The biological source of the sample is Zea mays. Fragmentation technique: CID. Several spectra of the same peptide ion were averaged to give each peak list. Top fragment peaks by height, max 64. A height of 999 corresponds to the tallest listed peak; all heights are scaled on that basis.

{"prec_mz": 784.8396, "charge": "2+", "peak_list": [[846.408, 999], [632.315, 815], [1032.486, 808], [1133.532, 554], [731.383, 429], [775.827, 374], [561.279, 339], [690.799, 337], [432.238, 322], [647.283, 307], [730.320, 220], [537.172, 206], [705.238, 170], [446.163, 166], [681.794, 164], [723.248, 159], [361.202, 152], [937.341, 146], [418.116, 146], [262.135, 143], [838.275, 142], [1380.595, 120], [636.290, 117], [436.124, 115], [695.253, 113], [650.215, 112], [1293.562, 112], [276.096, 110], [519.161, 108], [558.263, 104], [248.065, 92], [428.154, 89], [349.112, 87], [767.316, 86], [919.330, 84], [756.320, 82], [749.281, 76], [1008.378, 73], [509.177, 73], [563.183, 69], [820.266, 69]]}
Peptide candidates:
* GMSC[Carbamidomethyl]TWDVAEAVDK, probability 0.99
Mods: carbamidomethylation on C4; Monoisotopic mass: 1567.6647 Da; Matched intensity: 90%; Order not shown by the fragments: D13-K14
Assignments: {"int(SC[Carbamidomethyl])": 248.065, "y2": 262.135, "b3": 276.096, "int(SC[Carbamidomethyl]T)": 349.112, "y3": 361.202, "b4-H2O": 418.116, "y4": 432.238, "b4": 436.124, "a5": 509.177, "b5-H2O": 519.161, "b5": 537.172, "y10-H2O++": 558.263, "y5": 561.279, "int(C[Carbamidomethyl]TWD)": 563.183, "y6": 632.315, "y11++": 647.283, "y12-H2O++": 681.794, "y12++": 690.799, "a6": 695.253, "b6-H2O": 705.238, "b6": 723.248, "y7": 731.383, "y13++": 756.320, "precursor-H2O++": 775.827, "b7-H2O": 820.266, "b7": 838.275, "y8": 846.408, "b8-H2O": 919.330, "b8": 937.341, "b9": 1008.378, "y9": 1032.486, "y10": 1133.532, "y11": 1293.562, "y12": 1380.595}